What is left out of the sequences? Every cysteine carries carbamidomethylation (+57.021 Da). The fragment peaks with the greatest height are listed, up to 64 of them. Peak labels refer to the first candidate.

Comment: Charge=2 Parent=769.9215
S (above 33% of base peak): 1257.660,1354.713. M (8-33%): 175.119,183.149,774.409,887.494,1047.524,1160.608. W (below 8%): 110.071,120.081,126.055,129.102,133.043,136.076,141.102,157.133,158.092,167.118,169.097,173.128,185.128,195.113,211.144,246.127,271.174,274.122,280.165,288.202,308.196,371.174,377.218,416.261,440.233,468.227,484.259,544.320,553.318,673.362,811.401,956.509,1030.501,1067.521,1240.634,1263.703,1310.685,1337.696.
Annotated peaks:
y1 +R 175.12
y2 +I 288.20
y3 +Q 416.26
y4 +Q 544.32
y5 +E 673.36
y6 +T 774.41
y7 +I 887.49
y8 +C 1047.52
y9 +L 1160.61
y10 +P 1257.66
y11 +P 1354.71
b2 +LA 185.13
y1-NH3 158.09
y2-NH3 271.17
y8-NH3 1030.50
y10-NH3 1240.63
y11-NH3 1337.70
b2-H2O 167.12
a2 157.13
AP-CO internal 141.10
AP internal 169.10
PL-CO internal 183.15
PP internal 195.11
PL internal 211.14
LC-CO internal 246.13
LC internal 274.12
PPL internal 308.20
PLC internal 371.17
PPLC internal 468.23
PLCI internal 484.26
imm. C(cam) 133.04
First choice: LAPPLCITEQQIR [high, 99%]
Modified residues: only the fixed ones; Molecular formula: C67H115N19O20S; Calculated mass: 1537.8286 Da; Explained intensity: 92%; Backbone bonds with an ion: 11 of 12; Neutral mass: 1537.828 Da

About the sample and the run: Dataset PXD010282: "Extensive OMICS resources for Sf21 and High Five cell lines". Organisms in this study: Spodoptera frugiperda and Trichoplusia ni. The sample: strain: Sf21; material: cells; extract: tryptic peptides, high pH reversed-phase prefractionated; method: MaxQuant Andromeda peak list, HCD FTMS. Peptides were generated by digestion with trypsin. The peak lists were processed by MaxQuant, which moves fragments of known charge to their 1+ m/z.